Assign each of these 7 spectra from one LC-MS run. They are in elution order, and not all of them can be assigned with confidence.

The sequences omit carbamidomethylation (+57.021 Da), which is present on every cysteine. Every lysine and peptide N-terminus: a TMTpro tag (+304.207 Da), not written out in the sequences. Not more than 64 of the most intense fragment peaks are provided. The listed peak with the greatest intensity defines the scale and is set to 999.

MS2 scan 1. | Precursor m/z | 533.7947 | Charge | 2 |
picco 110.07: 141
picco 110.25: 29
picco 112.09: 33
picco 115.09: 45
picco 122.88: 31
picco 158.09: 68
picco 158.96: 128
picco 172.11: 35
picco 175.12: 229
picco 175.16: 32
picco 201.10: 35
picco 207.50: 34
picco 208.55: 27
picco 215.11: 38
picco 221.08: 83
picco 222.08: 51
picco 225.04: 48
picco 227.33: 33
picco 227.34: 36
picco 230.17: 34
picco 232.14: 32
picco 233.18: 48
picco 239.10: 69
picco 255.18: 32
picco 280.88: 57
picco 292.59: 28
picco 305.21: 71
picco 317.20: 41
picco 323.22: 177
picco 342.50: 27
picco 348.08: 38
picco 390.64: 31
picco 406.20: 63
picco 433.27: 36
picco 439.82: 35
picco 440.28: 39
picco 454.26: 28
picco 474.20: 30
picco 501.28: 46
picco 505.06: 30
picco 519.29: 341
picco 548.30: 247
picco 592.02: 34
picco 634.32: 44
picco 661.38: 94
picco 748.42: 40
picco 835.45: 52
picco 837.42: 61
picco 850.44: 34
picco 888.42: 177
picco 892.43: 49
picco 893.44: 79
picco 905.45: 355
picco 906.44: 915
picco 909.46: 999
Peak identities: 175.12 y1 +R | 232.14 y2 +G | 406.20 y4 +SS | 519.29 y5 +I | 634.32 y6 +D | 433.27 b1 +Q | 548.30 b2 +D | 661.38 b3 +I | 748.42 b4 +S | 835.45 b5 +S | 158.09 y1-NH3 | 215.11 y2-NH3 | 501.28 y5-H2O | 112.09 imm. R-NH3 | 305.21 cleaved tag
Candidate: QDISSGR
Confidence: 0.99
Monoisotopic mass: 1065.5739 Da | Explained intensity: 25% | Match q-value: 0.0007 | Neutral mass: 1065.575 Da

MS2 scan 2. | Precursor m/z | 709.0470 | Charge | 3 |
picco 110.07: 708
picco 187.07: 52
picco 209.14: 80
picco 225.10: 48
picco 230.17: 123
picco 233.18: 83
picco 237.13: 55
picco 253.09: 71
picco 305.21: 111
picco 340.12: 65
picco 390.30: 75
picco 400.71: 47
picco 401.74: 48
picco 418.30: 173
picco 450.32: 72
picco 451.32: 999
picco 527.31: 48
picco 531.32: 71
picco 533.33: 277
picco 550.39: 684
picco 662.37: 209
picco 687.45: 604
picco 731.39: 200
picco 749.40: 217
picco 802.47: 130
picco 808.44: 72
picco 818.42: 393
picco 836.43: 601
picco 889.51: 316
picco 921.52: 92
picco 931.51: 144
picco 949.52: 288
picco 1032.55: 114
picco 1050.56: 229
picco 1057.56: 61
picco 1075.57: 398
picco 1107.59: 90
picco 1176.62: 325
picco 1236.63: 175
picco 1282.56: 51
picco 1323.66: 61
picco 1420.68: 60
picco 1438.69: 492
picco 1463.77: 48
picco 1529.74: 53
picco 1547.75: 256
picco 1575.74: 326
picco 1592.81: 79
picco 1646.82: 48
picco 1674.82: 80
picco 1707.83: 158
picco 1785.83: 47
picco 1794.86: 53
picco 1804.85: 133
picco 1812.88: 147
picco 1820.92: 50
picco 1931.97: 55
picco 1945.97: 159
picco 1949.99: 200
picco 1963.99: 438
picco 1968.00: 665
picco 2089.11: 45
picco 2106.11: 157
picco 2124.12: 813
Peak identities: 451.32 y1 +K | 550.39 y2 +V | 687.45 y3 +H | 802.47 y4 +D | 401.74 y4++ | 889.51 y5 +S | 1075.57 y7 +GE | 1176.62 y8 +T | 1463.77 y11 +SSL | 1592.81 y12 +E | 1707.83 y13 +D | 418.30 b1 +I | 533.33 b2 +D | 662.37 b3 +E | 749.40 b4 +S | 836.43 b5 +S | 949.52 b6 +L | 1050.56 b7 +T | 1107.59 b8 +G | 1236.63 b9 +E | 1323.66 b10 +S | 1438.69 b11 +D | 1575.74 b12 +H | 1674.82 b13 +V | 1057.56 y7-H2O | 731.39 b4-H2O | 818.42 b5-H2O | 931.51 b6-H2O | 1032.55 b7-H2O | 1420.68 b11-H2O | 390.30 a1 | 808.44 a5 | 921.52 a6 | 1547.75 a12 | 1646.82 a13 | 187.07 GE internal | 209.14 HV-CO internal | 225.10 DH-CO internal | 237.13 HV internal | 253.09 DH internal | 340.12 SDH internal | 110.07 imm. H | 305.21 cleaved tag
Candidate: IDESSLTGESDHVK
Confidence: 0.99
Monoisotopic mass: 2124.1196 Da | Explained intensity: 73% | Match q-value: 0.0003 | Neutral mass: 2124.119 Da

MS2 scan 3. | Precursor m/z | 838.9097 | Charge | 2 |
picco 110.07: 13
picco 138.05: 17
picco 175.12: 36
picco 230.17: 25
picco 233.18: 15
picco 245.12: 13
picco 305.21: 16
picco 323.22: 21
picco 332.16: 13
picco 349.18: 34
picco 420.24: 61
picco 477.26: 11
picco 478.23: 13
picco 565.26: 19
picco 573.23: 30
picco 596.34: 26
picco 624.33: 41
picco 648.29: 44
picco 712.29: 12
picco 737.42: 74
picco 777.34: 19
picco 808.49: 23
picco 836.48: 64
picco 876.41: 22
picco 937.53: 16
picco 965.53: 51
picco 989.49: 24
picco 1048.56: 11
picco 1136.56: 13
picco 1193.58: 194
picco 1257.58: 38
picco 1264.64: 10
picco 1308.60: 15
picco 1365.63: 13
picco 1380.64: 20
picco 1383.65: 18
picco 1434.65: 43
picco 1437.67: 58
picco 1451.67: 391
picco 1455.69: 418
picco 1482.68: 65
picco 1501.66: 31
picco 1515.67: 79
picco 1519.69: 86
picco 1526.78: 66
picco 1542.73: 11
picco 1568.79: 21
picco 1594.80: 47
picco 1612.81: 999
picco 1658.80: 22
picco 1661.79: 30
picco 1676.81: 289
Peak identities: 175.12 y1 +R | 349.18 y3 +SS | 478.23 y4 +E | 565.26 y5 +S | 712.29 y6 +M[Oxidation] | 1257.58 y11 | 420.24 b1 +D | 477.26 b2 +G | 624.33 b3 +F | 737.42 b4 +L | 836.48 b5 +V | 965.53 b6 +E | 245.12 y2-NH3 | 332.16 y3-NH3 | 648.29 y6-CH4SO | 777.34 y7-CH4SO | 876.41 y8-CH4SO | 989.49 y9-CH4SO | 1136.56 y10-CH4SO | 1193.58 y11-CH4SO | 1048.56 b7-CH4SO | 1264.64 b9-CH4SO | 596.34 a3 | 808.49 a5 | 937.53 a6 | 1676.81 parent | 305.21 cleaved tag
Candidate: DGFLVEM[Oxidation]SESSR
Confidence: 0.90
Monoisotopic mass: 1675.8048 Da | Explained intensity: 32% | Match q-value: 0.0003 | Neutral mass: 1675.805 Da

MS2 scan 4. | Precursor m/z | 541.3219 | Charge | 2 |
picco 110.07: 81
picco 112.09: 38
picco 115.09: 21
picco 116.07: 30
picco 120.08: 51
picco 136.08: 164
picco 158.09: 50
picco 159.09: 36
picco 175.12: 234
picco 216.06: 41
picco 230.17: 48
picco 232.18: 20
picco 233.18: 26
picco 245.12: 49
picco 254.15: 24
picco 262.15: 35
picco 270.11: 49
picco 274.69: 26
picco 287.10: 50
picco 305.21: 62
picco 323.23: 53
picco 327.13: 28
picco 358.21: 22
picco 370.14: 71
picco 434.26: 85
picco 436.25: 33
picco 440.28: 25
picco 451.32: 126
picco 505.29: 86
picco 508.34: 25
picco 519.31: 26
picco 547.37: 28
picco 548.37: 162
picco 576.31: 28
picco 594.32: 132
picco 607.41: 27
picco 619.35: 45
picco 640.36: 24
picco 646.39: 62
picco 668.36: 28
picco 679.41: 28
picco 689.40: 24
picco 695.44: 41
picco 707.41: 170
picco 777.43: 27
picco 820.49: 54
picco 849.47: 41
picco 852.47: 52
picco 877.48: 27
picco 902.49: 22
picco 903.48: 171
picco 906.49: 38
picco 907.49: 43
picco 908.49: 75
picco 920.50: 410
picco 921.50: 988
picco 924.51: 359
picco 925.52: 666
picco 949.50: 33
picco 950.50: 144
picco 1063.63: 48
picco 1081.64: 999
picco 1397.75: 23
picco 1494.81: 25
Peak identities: 175.12 y1 +R | 262.15 y2 +S | 646.39 y6 | 436.25 b1 +M | 594.32 b3 +GT | 707.41 b4 +L | 820.49 b5 +L | 158.09 y1-NH3 | 245.12 y2-NH3 | 358.21 y3-NH3 | 576.31 b3-H2O | 689.40 b4-H2O | 679.41 a4 | 1081.64 parent | 112.09 imm. R-NH3 | 305.21 cleaved tag
Candidate: MGTLLSR
Confidence: 0.80
Other contenders: MASILSR 0.10
Different peptides fit this precursor.
Neutral mass: 1080.629 Da

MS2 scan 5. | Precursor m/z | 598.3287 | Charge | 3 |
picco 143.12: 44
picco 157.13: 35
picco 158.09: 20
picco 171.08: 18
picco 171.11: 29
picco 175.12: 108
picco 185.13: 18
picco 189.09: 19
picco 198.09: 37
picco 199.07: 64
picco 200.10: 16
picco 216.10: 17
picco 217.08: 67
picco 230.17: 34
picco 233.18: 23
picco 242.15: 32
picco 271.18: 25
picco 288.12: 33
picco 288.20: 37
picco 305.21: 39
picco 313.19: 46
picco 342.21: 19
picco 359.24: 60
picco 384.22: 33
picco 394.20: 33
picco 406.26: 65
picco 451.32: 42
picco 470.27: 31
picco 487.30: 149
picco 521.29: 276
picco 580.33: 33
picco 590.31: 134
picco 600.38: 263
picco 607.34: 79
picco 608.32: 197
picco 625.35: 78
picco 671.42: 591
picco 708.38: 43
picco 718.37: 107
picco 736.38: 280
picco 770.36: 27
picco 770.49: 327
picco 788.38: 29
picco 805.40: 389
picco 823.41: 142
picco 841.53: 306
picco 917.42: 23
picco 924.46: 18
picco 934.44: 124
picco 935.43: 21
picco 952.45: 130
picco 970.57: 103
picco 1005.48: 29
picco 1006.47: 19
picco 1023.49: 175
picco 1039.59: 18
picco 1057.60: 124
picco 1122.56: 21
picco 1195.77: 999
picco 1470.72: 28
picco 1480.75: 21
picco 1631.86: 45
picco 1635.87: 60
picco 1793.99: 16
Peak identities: 175.12 y1 +R | 288.20 y2 +I | 359.24 y3 +A | 487.30 y4 +Q | 600.38 y5 +I | 671.42 y6 +A | 770.49 y7 +V | 841.53 y8 +A | 970.57 y9 +E | 1057.60 y10 +S | 406.26 b1 +T | 521.29 b2 +D | 608.32 b3 +S | 736.38 b4 +Q | 823.41 b5 +S | 952.45 b6 +E | 1023.49 b7 +A | 1122.56 b8 +V | 158.09 y1-NH3 | 271.18 y2-NH3 | 342.21 y3-NH3 | 470.27 y4-NH3 | 1039.59 y10-H2O | 590.31 b3-H2O | 718.37 b4-H2O | 805.40 b5-H2O | 934.44 b6-H2O | 935.43 b6-NH3 | 1005.48 b7-H2O | 1006.47 b7-NH3 | 580.33 a3 | 708.38 a4 | 924.46 a6 | 143.12 AV-CO internal | 157.13 AI-CO internal | 171.11 AV internal | 185.13 AI internal | 189.09 SE-CO internal | 198.09 SQ-H2O internal | 199.07 SE-H2O internal | 200.10 QA internal | 216.10 SQ internal | 217.08 SE internal | 242.15 IQ internal | 288.12 SEA internal | 313.19 AIQ internal | 384.22 AIQA internal | 305.21 cleaved tag
Candidate: TDSQSEAVAIQAIR
Confidence: 0.99
Monoisotopic mass: 1791.9651 Da | Explained intensity: 76% | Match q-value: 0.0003 | Neutral mass: 1791.964 Da

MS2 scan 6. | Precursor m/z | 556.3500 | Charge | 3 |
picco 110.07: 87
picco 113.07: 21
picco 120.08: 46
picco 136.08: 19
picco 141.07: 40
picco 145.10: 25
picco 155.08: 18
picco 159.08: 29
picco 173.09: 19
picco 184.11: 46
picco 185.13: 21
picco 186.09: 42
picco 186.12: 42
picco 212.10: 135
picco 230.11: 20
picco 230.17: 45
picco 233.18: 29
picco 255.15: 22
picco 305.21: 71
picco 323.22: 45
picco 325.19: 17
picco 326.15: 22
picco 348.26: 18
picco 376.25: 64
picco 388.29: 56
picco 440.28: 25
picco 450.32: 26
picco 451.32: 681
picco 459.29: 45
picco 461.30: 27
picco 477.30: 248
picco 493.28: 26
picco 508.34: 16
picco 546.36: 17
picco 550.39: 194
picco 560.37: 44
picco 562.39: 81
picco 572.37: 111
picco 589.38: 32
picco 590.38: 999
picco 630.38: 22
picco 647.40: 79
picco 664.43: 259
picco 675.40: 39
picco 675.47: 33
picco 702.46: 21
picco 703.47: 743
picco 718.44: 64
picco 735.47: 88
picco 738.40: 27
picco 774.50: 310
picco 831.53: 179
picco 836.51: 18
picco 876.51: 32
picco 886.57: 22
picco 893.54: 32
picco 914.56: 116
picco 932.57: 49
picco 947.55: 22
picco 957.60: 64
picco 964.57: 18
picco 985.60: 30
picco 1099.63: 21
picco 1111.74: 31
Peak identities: 451.32 y1 +K | 550.39 y2 +V | 664.43 y3 +N | 735.47 y4 +A | 836.51 y5 +T | 893.54 y6 +G | 964.57 y7 +A | 376.25 b1 +A | 477.30 b2 +T | 590.38 b3 +I | 703.47 b4 +I | 774.50 b5 +A | 831.53 b6 +G | 932.57 b7 +T | 647.40 y3-NH3 | 718.44 y4-NH3 | 876.51 y6-NH3 | 947.55 y7-NH3 | 459.29 b2-H2O | 572.37 b3-H2O | 914.56 b7-H2O | 985.60 b8-H2O | 348.26 a1 | 562.39 a3 | 675.47 a4 | 141.07 GT-H2O internal | 145.10 TA-CO internal | 155.08 TA-H2O internal | 159.08 GT internal | 173.09 TA internal | 185.13 IA internal | 186.09 AN internal | 212.10 AGT-H2O internal | 230.11 AGT internal | 305.21 cleaved tag
Candidate: ATIIAGTANVK
Confidence: 0.99
Monoisotopic mass: 1666.0275 Da | Explained intensity: 84% | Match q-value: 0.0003 | Neutral mass: 1666.028 Da

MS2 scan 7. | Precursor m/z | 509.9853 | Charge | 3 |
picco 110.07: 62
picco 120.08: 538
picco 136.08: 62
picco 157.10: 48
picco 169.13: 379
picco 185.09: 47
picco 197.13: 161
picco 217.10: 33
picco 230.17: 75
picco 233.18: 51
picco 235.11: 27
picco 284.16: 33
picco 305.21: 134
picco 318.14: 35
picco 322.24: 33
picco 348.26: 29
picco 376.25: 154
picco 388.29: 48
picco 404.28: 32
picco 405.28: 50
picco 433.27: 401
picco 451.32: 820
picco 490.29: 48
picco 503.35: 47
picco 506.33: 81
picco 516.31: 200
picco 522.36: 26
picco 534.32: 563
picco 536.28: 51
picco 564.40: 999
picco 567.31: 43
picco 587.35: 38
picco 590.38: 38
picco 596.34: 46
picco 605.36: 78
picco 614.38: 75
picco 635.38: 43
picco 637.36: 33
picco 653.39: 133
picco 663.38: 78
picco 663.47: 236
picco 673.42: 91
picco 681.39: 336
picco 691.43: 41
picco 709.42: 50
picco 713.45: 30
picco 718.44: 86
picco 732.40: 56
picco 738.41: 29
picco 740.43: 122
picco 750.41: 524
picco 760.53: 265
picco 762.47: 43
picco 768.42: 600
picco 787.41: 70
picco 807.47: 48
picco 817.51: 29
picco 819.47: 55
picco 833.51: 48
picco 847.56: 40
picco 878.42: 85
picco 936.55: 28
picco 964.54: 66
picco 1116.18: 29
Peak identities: 451.32 y1 +K | 564.40 y2 +L | 663.47 y3 +V | 760.53 y4 +P | 847.56 y5 +S | 433.27 b1 +Q | 534.32 b2 +T | 681.39 b3 +F | 768.42 b4 +S | 964.54 b6 +PV | 516.31 b2-H2O | 663.38 b3-H2O | 750.41 b4-H2O | 405.28 a1 | 506.33 a2 | 653.39 a3 | 740.43 a4 | 936.55 a6 | 157.10 SP-CO internal | 169.13 PV-CO internal | 185.09 SP internal | 197.13 PV internal | 217.10 FS-H2O internal | 235.11 FS internal | 284.16 SPV internal | 120.08 imm. F | 305.21 cleaved tag
Candidate: QTFSPVLK
Confidence: 0.99
Monoisotopic mass: 1526.9318 Da | Explained intensity: 78% | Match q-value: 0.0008 | Neutral mass: 1526.934 Da

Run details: This one is from Rattus norvegicus. Proteolysis: trypsin. Spectra from Q Exactive HF.